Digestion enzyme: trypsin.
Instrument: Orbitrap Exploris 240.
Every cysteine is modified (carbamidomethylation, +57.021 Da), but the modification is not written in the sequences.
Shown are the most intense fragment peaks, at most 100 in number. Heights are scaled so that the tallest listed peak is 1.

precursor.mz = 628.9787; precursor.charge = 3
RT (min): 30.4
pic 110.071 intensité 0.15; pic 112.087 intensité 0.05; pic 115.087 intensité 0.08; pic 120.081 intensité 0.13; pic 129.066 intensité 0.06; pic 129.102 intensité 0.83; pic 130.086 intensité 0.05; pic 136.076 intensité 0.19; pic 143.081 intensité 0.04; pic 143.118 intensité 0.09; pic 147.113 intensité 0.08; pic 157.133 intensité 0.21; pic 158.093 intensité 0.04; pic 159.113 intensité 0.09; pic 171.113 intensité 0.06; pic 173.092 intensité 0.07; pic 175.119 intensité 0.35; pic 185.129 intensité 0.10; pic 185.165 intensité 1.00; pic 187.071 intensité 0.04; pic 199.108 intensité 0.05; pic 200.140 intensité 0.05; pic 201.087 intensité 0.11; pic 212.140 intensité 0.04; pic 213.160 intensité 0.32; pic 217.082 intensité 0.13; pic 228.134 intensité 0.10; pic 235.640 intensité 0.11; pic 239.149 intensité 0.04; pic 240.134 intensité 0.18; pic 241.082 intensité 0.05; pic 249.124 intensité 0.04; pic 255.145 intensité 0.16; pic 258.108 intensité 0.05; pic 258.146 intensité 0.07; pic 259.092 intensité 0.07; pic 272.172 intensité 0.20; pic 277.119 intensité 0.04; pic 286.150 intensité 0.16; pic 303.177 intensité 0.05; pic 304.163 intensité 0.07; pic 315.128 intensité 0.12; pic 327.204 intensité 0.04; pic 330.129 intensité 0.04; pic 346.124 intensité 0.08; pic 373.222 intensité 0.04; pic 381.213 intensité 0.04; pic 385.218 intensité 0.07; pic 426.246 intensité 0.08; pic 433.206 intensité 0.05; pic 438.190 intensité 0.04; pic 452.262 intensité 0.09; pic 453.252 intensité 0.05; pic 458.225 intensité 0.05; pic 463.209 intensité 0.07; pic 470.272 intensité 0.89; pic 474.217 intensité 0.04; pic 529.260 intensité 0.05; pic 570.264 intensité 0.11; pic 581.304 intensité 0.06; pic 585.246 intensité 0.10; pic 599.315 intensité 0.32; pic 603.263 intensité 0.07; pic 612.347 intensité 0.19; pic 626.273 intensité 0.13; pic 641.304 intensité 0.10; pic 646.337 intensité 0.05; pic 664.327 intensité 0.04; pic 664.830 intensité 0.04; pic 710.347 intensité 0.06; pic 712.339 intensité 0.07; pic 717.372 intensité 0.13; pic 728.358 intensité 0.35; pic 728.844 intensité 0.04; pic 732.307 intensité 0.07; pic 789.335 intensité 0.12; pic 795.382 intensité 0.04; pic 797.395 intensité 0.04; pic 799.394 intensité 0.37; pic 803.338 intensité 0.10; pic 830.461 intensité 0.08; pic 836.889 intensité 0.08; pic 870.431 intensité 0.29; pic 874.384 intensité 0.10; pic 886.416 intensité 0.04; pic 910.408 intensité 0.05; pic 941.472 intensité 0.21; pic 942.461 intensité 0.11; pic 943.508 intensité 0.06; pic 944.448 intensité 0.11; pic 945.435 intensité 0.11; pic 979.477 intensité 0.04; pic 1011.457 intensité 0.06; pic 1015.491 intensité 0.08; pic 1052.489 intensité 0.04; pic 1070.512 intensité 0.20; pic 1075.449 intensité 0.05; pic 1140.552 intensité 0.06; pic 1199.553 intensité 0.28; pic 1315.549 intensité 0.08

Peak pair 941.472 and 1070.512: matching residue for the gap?
A residue mass of 129.043, that of glutamate (E), matches the observed gap of 129.040.

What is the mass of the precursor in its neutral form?
With 1.00728 as the proton mass, (m/z − 1.00728) × 3 = 1883.914 Da.

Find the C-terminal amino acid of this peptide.
R, arginine.

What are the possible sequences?
LVTDEKEEAAAEEPTPR
Confidence in the match: very high

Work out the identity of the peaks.
| m/z | ion |
|---|---|
| 175.119 | y_1 |
| 272.172 | y_2 |
| 373.222 | y_3 |
| 470.272 | y_4 |
| 235.640 | y_4 2+ |
| 599.315 | y_5 |
| 728.358 | y_6 |
| 799.394 | y_7 |
| 870.431 | y_8 |
| 941.472 | y_9 |
| 1070.512 | y_10 |
| 1199.553 | y_11 |
| 664.327 | y_12 2+ |
| 728.844 | y_13 2+ |
| 836.889 | y_15 2+ |
| 886.416 | y_16 2+ |
| 213.160 | b_2 |
| 944.448 | b_8 |
| 1015.491 | b_9 |
| 158.093 | y_1-NH3 |
| 255.145 | y_2-NH3 |
| 452.262 | y_4-H2O |
| 581.304 | y_5-H2O |
| 710.347 | y_6-H2O |
| 1140.552 | b_11-NH3 |
| 185.165 | a_2 |
| 115.087 | internal AA-CO |
| 143.081 | internal AA |
| 171.113 | internal PT-CO |
| 173.092 | internal EA-CO |
| 199.108 | internal PT |
| 201.087 | internal EA |
| 217.082 | internal TD |
| 240.134 | internal EK-H2O |
| 241.082 | internal EE-H2O |
| 258.146 | internal EK |
| 259.092 | internal EE |
| 330.129 | internal EEA |
| 346.124 | internal TDE |
| 458.225 | internal KEEA |
| 474.217 | internal TDEK |
| 112.087 | Imm-R-NH3 |
| 664.830 | y_12 2+ iso1 |
Likely interfering peptide: KFEEFQTDM[+15.9949]AAHEER/3 at m/z 628.61, with y_2 304.163, y_3 433.206, y_4 570.264, y_5 641.304, y_6 712.339, y_9 1075.449